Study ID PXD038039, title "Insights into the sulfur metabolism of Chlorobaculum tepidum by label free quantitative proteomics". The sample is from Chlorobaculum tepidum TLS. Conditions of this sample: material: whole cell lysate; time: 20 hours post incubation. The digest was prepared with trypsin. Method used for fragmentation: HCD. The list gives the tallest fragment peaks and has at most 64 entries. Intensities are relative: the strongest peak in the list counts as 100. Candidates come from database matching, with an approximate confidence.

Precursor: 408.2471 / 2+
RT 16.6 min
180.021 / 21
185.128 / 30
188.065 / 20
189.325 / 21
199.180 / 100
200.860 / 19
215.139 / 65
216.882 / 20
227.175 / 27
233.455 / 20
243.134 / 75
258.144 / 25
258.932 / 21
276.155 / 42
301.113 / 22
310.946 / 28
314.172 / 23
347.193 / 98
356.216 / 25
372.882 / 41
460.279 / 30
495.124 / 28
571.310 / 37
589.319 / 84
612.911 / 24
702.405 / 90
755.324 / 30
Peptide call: ILEIAEK
Confidence: 0.50
Alternative assignments: LLEIAEK, probability 0.50
Leucine and isoleucine cannot be told apart here.
Peak labels (first sequence): y_2 276.155; y_3 347.193; y_4 460.279; y_5 589.319; y_6 702.405; b_2 227.175; b_3 356.216; y_2-18 258.144; y_5-18 571.310; a_2 199.180; int IA 185.128; int LE-28 215.139; int LE 243.134; int EIA 314.172